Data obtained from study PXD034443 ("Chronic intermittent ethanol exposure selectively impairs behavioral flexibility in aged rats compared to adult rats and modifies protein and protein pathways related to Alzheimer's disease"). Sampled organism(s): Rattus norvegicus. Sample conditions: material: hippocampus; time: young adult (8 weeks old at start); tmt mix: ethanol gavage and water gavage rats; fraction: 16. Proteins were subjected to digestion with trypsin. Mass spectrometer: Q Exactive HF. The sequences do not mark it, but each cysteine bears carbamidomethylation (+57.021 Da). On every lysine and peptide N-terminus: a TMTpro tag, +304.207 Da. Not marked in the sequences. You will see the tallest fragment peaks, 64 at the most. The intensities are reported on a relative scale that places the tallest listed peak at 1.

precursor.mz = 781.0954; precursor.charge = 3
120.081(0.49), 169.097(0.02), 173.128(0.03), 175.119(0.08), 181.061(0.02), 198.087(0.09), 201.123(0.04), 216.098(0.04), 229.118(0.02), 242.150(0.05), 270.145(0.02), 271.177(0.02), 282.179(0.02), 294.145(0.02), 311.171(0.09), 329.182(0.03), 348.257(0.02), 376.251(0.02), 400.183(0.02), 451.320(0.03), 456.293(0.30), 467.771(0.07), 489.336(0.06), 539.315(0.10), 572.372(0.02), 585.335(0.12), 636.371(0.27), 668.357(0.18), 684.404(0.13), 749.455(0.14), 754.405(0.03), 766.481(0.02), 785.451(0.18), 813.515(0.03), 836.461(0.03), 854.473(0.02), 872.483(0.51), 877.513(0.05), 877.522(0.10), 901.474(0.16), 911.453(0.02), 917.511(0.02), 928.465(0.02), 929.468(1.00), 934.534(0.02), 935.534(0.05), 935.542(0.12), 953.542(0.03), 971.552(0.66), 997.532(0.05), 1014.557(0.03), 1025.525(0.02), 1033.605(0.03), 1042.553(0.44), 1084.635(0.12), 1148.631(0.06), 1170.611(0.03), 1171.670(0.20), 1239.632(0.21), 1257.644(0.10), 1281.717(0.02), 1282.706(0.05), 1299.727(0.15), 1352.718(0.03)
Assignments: 175.119 is y1, 456.293 is y4, 585.335 is y5, 684.404 is y6, 785.451 is y7, 872.483 is y8, 971.552 is y9, 1084.635 is y10, 1171.670 is y11, 1299.727 is y12, 539.315 is b2, 668.357 is b3, 929.468 is b5, 1042.553 is b6, 1170.611 is b7, 1257.644 is b8, 271.177 is y2-NH3, 854.473 is y8-H2O, 953.542 is y9-H2O, 1281.717 is y12-H2O, 1282.706 is y12-NH3, 911.453 is b5-H2O, 1025.525 is b6-NH3, 1239.632 is b8-H2O, 1352.718 is b9-H2O, 901.474 is a5, 1014.557 is a6, 169.097 is PA internal, 173.128 is SI-CO internal, 198.087 is QS-H2O internal, 201.123 is SI internal, 216.098 is QS internal, 229.118 is VE internal, 242.150 is IQ internal, 282.179 is PAL internal, 311.171 is IQS-H2O internal, 329.182 is IQS internal, 120.081 is F immonium
Candidates:
- YAENFIQSIVSTVEPALR [99%]
PTMs: only the fixed ones | Calculated monoisotopic mass: 2340.2650 Da | Backbone bonds with an ion: 13 of 17 | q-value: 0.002 | Species: Rattus norvegicus | Measured neutral mass: 2340.264 Da | Stretches of unproven order: Y1-A2, N4-F5, P15-L17